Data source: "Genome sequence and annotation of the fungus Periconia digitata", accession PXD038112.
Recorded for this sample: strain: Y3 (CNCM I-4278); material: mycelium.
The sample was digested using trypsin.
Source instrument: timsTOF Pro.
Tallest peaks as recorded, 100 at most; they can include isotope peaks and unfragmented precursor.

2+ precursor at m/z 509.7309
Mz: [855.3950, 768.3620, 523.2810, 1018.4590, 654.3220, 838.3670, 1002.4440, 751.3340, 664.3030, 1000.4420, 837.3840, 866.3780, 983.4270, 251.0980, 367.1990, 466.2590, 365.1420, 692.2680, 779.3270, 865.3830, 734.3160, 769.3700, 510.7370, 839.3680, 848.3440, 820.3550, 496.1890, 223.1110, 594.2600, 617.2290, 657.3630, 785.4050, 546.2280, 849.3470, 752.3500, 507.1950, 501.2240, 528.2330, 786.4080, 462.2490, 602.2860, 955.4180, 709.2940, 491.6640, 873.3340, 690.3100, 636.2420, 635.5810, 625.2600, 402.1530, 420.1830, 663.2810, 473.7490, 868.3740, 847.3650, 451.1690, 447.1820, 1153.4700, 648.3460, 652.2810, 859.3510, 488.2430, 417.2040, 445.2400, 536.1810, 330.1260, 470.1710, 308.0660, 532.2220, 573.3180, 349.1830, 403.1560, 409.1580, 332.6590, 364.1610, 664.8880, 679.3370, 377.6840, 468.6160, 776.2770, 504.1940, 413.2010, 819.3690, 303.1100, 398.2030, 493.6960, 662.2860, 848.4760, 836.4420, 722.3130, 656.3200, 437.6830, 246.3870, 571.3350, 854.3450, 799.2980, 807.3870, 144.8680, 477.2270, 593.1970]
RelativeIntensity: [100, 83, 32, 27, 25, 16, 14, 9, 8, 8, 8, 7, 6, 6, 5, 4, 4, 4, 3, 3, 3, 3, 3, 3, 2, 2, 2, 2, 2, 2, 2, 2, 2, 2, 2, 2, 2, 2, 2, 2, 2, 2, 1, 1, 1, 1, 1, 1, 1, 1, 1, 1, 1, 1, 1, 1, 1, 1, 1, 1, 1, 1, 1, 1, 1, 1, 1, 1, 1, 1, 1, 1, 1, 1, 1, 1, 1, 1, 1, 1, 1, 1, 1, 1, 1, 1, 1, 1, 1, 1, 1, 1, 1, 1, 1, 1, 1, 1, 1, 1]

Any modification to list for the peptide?
Nope.

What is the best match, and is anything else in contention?
YSNMGVGYK
Confidence: confident

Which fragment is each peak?
y3 367.1990 | y4 466.2590 | y5 523.2810 | y6 654.3220 | y7 768.3620 | y8 855.3950 | b2 251.0980 | b3 365.1420 | b4 496.1890 | b6 652.2810 | b7 709.2940 | y3-18 349.1830 | y7-17 751.3340 | y8-18 837.3840 | y8-17 838.3670 | b5-17 536.1810 | b7-17 692.2680 | b8-18 854.3450 | a2 223.1110 | parent-17^2+ 501.2240 | parent 1018.4590 | int(NMG) 303.1100 | y7 iso1 769.3700 | y8-17 iso1 839.3680

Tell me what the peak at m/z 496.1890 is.
You are looking at b4 at m/z 496.1890, which corresponds to the first 4 residues (YSNM), charge 1+.

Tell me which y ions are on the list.
y3, y4, y5, y6, y7 and y8.

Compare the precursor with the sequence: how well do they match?
Against the calculated m/z of 509.7368, the error is -11.5 ppm.

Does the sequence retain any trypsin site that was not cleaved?
No site was missed.